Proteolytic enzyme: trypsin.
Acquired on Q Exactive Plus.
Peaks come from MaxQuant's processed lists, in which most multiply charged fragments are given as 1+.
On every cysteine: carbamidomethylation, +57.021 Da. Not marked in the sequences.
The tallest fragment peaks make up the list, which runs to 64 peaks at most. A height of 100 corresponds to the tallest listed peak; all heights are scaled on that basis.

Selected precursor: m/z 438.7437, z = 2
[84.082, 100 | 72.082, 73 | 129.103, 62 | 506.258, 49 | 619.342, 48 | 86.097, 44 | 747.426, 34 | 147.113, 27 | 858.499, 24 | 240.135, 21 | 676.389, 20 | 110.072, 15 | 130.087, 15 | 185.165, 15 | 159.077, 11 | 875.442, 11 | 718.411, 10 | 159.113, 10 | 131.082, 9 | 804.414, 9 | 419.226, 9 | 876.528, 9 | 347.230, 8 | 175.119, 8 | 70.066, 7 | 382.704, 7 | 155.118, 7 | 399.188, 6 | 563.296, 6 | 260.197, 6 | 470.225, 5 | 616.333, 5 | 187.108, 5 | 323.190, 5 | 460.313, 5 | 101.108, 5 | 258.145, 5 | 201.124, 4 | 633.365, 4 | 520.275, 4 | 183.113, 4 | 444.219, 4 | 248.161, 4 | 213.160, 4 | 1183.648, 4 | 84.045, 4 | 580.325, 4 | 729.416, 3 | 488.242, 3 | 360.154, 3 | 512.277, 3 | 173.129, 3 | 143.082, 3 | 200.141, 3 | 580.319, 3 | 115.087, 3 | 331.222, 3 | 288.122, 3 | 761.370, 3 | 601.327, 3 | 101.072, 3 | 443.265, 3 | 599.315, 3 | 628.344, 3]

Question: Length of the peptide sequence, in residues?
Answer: The peptide has 9 residues.

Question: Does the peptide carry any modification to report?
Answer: Modifications to report: none.

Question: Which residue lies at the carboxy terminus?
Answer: K, that is, lysine.

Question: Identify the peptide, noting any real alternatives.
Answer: ASVISGNTK (99%)

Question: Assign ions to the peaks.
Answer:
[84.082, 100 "imm. K-NH3" | 72.082, 73 "imm. V" | 129.103, 62 "y1-H2O" | 506.258, 49 "y5" | 619.342, 48 "y6" | 86.097, 44 "imm. L/I" | 747.426, 34 "?" | 147.113, 27 "y1" | 858.499, 24 "?" | 240.135, 21 "b3-H2O" | 676.389, 20 "?" | 110.072, 15 "?" | 130.087, 15 "y1-NH3" | 185.165, 15 "int. VI-CO" | 159.077, 11 "b2" | 875.442, 11 "?" | 718.411, 10 "y7" | 159.113, 10 "int. SV-CO" | 131.082, 9 "a2" | 804.414, 9 "?" | 419.226, 9 "y4" | 876.528, 9 "?" | 347.230, 8 "?" | 175.119, 8 "?" | 70.066, 7 "?" | 382.704, 7 "?" | 155.118, 7 "?" | 399.188, 6 "?" | 563.296, 6 "?" | 260.197, 6 "?" | 470.225, 5 "?" | 616.333, 5 "?" | 187.108, 5 "int. SV" | 323.190, 5 "?" | 460.313, 5 "?" | 101.108, 5 "imm. K" | 258.145, 5 "b3" | 201.124, 4 "int. IS" | 633.365, 4 "?" | 520.275, 4 "?" | 183.113, 4 "int. IS-H2O" | 444.219, 4 "?" | 248.161, 4 "y2" | 213.160, 4 "int. VI" | 1183.648, 4 "?" | 84.045, 4 "?" | 580.325, 4 "?" | 729.416, 3 "?" | 488.242, 3 "?" | 360.154, 3 "int. SGNT" | 512.277, 3 "?" | 173.129, 3 "int. IS-CO" | 143.082, 3 "?" | 200.141, 3 "?" | 580.319, 3 "?" | 115.087, 3 "?" | 331.222, 3 "?" | 288.122, 3 "?" | 761.370, 3 "?" | 601.327, 3 "y6-H2O" | 101.072, 3 "?" | 443.265, 3 "?" | 599.315, 3 "?" | 628.344, 3 "?"]

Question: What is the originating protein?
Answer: Methionyl-tRNA formyltransferase (fmt, A0A7H8UD72), residues 251 to 259.

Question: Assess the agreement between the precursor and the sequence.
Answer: m/z (calc) = 438.7429; error = +1.8 ppm.

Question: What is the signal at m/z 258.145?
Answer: What appears at m/z 258.145 is b3, namely the first 3 residues (ASV), charge 1+.